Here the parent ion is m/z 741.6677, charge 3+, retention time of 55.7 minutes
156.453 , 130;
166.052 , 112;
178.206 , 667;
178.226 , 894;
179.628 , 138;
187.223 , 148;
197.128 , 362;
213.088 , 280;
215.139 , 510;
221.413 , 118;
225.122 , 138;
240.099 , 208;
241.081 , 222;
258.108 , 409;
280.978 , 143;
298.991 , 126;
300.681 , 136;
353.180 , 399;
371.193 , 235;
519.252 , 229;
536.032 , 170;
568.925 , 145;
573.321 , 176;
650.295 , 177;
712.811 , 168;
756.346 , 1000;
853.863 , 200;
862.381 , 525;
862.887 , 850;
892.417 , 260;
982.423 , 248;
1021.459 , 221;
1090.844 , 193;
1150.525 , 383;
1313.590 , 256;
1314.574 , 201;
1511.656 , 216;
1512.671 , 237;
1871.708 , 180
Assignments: 519.252 y4 | 650.295 y5 +M | 892.417 y6 +K[+114.0429] | 1021.459 y7 +E | 1150.525 y8 +E | 1313.590 y9 +Y | 1511.656 y11 +PT | 756.346 y11^2+ | 862.381 y13^2+ +PD | 371.193 b3 +EIQ | 853.863 y13-NH3^2+ | 982.423 y15-NH3^2+ | 225.122 b2-H2O | 353.180 b3-H2O | 215.139 a2 | 213.088 int(PD) | 240.099 int(QE-H2O) | 258.108 int(QE) | 862.887 y13^2+ isotope | 1512.671 y11 isotope
Peptide candidates:
* EIQEPDPTYEEK[+114.0429]MQTDR | 0.95
Modifications: a diglycine remnant of ubiquitin on K12
Formula: C92H143N25O37S
Precursor error: +0.7 ppm
Share of listed intensity explained: 61%
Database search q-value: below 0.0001
From protein: SWI/SNF-related matrix-associated actin-dependent regulator of chromatin subfamily A member 5 (SMARCA5, O60264)
Residues: 72-88
Precursor neutral mass: 2221.981 Da
Residues the ladder does not order: E1-Q3, P5-D6, P7-T8, Q14-R17

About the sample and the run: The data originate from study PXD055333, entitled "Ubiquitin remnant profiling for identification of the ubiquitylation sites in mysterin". Sample organism: Homo sapiens. The digest was prepared with trypsin. MS instrument: Orbitrap Fusion Lumos | fragmentation: HCD.